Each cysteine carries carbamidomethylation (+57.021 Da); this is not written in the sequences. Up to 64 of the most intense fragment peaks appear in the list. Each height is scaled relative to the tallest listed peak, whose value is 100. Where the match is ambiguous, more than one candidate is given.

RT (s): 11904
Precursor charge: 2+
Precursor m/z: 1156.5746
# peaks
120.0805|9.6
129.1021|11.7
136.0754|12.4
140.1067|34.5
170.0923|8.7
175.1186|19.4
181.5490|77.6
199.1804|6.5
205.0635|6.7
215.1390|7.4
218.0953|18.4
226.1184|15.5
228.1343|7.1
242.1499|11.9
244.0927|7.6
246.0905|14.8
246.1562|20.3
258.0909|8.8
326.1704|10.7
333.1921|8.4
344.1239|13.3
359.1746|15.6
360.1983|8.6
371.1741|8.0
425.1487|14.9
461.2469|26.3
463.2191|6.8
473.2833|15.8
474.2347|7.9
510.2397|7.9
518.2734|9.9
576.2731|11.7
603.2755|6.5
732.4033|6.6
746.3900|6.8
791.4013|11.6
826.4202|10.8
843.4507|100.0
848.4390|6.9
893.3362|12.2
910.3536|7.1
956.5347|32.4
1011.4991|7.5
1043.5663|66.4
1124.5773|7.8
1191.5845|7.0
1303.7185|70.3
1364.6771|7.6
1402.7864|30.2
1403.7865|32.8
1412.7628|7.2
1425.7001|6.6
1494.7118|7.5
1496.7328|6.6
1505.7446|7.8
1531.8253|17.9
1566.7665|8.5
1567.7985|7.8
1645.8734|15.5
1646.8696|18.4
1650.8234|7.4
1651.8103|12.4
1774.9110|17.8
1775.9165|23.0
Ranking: {"GM(ox)YGIENEVFLSLPCILNAR": "99%"}
PTMs: oxidation on M2 | Chemical formula: C102H162N26O31S2 | Monoisotopic mass: 2311.1341 Da | Precursor mass error: +0.2 ppm | Explained intensity: 59% | Protein: L-lactate dehydrogenase B chain (LDHB, P07195) | Protein's organism: Homo sapiens | Precursor neutral mass: 2311.135 Da | Residues the ladder does not order: G1-M2, Y3-G4, F10-L11, C15-I16
Explained peaks: 120.08 is imm. F | 136.08 is imm. Y | 175.12 is y(1) | 205.06 is b(2) | 228.13 is LN internal | 244.09 is EN internal | 246.16 is y(2) | 258.09 is PC internal | 360.20 is y(3) | 371.17 is LPC internal | 425.15 is b(4) | 463.22 is YGIE internal | 473.28 is y(4) | 474.23 is b(5)-CH4SO | 603.28 is b(6)-CH4SO | 746.39 is y(6) | 826.42 is y(7)-NH3 | 843.45 is y(7) | 893.34 is b(8)-NH3 | 910.35 is b(8) | 956.53 is y(8) | 1043.57 is y(9) | 1124.58 is precursor-CH4SO++ | 1303.72 is y(11) | 1402.79 is y(12) | 1403.79 is y(12) M+1 | 1531.83 is y(13) | 1645.87 is y(14) | 1646.87 is y(14) M+1 | 1774.91 is y(15) | 1775.92 is y(15) M+1

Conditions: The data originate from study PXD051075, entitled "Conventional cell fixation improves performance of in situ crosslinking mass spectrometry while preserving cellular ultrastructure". Species in the dataset: Escherichia coli and Homo sapiens. Sample conditions: strain: A549; material: cells; treatment: no fixation; dose: 1 mM labeling reagent; time: 30 min labeling; medium: Ham's F-12K with 10% FBS. Protein digestion was performed with trypsin. Tandem mass spectra were obtained on Orbitrap Eclipse by means of HCD fragmentation.